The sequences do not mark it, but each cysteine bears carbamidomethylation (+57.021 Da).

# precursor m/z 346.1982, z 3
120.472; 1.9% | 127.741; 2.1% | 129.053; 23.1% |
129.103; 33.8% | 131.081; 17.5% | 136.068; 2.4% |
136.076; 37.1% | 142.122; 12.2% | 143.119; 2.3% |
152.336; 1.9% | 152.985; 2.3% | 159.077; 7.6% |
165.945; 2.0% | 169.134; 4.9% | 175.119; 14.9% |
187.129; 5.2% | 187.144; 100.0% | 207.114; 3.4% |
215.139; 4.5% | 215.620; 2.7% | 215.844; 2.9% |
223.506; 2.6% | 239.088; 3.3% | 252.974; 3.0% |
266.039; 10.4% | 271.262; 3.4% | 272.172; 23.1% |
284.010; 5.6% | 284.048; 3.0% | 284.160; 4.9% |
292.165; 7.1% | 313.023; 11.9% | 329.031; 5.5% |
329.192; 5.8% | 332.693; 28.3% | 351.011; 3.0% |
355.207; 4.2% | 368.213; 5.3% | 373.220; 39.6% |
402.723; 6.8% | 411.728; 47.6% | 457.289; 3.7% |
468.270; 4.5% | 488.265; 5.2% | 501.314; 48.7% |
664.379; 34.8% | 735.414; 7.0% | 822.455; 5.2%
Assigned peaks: 175.119 (y1), 272.172 (y2), 373.220 (y3), 501.314 (y4), 735.414 (y6), 368.213 (y6++), 822.455 (y7), 411.728 (y7++), 468.270 (y8++), 215.139 (b2), 332.693 (b6++), 355.207 (y3-H2O), 402.723 (y7-H2O++), 284.160 (b3-H2O), 187.144 (a2), 131.081 (int. SA-CO), 159.077 (int. SA), 292.165 (int. YK), 136.076 (Imm-Y)
Proposed peptide: TISAYKTPR, probability 99%
Formula: C46H77N13O14
Calculated monoisotopic mass: 1035.5713 Da
Share of listed intensity explained: 67%
Cleavages seen: 7 of 8
Protein match: GTPase-activating protein and VPS9 domain-containing protein 1 (GAPVD1, Q14C86)
Position in protein: 1383-1391
Measured neutral mass: 1035.573 Da
Order taken from the database: A4-Y5

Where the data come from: Species sampled: Homo sapiens. Proteins were cut into peptides with trypsin. These are HCD spectra.